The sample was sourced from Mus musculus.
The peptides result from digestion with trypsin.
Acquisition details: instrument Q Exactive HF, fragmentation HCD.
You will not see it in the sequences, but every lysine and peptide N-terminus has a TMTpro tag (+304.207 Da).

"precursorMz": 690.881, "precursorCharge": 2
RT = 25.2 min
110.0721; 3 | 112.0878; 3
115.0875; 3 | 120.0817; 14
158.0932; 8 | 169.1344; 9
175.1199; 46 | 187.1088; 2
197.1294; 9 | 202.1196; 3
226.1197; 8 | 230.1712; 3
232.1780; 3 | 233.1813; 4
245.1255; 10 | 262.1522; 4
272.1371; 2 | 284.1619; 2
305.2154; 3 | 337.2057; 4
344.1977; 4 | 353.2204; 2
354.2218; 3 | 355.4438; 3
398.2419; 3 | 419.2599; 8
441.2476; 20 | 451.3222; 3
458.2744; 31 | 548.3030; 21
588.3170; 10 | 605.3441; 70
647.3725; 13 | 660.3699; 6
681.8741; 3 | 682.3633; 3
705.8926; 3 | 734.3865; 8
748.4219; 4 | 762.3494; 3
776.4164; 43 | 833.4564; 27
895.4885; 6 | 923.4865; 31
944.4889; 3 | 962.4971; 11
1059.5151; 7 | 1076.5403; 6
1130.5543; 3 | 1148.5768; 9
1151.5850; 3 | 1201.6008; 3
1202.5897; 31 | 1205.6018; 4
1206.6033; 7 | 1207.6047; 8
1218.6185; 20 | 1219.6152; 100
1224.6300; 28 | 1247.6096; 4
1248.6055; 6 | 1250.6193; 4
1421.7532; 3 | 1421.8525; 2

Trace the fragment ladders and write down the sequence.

The precursor at m/z 690.881, charge 2+, has a neutral mass of 1379.747 Da.

The y series is read from the C-terminus and starts from water plus a proton (19.018):
y1 175.1199: +156.1021 = R
y2 262.1522: +87.0323 = S
y4 458.2744: +196.1222 = a mass that would fit P + V
y5 605.3441: +147.0697 = F
y6 734.3865: +129.0424 = E
y7 833.4564: +99.0699 = V
y8 962.4971: +129.0407 = E
Last y -> MH+ (whole peptide): 418.26 = N with the terminal +304.21

Reading from the N-terminal end, the b series starts at a proton (1.007):
b1 419.2599: +418.2526 = N with the terminal +304.21
b2 548.3030: +129.0431 = E
b3 647.3725: +99.0695 = V
b4 776.4164: +129.0439 = E
b5 923.4865: +147.0701 = F

Sequence with mass gaps: NEVEF<gap 196.1222>SR.

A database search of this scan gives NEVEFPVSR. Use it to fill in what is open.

The gap of 196.1222 is PV, calculated 196.121.
Total: 1379.737 Da calculated, 1379.747 Da from the precursor.

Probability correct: 99%
Assigned peaks: 605.3441 y5; 175.1199 y1; 776.4164 b4; 923.4865 b5; 458.2744 y4; 833.4564 y7; 548.3030 b2; 441.2476 y4-NH3; 120.0817 imm. F; 647.3725 b3; 962.4971 y8; 588.3170 y5-NH3; 245.1255 y2-NH3; 197.1294 int PV; 169.1344 int PV-CO; 158.0932 y1-NH3; 734.3865 y6; 419.2599 b1; 895.4885 a5; 344.1977 y3-NH3; 262.1522 y2; 748.4219 a4; 112.0878 imm. R-NH3; 681.8741 precursor-H2O 2+; 944.4889 y8-H2O; 305.2154 whole tag; 682.3633 precursor-NH3 2+; 187.1088 int VS; 284.1619 int PVS